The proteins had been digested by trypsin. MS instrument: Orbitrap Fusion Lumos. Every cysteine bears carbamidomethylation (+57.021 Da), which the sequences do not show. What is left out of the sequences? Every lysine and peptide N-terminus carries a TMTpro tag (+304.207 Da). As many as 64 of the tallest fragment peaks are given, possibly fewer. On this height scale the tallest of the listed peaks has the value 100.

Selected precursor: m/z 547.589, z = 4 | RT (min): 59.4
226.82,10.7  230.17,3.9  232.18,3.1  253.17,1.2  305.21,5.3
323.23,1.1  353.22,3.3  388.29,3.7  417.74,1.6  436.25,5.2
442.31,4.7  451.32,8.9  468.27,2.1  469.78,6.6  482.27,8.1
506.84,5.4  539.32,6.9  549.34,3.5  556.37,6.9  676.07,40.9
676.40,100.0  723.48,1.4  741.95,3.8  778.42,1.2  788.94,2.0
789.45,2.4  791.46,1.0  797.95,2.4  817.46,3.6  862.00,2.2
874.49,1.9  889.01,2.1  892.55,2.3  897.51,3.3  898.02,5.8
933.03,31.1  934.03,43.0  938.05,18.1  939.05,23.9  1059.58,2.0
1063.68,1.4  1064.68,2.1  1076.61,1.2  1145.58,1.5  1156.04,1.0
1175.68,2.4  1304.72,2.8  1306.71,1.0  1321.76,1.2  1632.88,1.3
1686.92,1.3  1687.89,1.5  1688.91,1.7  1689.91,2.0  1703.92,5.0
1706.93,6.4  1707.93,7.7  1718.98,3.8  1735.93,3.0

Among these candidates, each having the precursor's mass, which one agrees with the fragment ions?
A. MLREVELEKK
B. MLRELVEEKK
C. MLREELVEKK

Choose C, MLREELVEKK. Series b and y, matched ions: 10 for A, 10 for B and 13 for C.

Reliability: very high
Identified fragments:
305.21	tag ion
353.22	b3++
417.74	b4++
436.25	b1
442.31	y2++
451.32	y1
482.27	b5++
506.84	y3++
549.34	b2
556.37	y4++
741.95	y7++
817.46	b4-NH3
1059.58	b6-NH3
1076.61	b6
1175.68	b7
1304.72	b8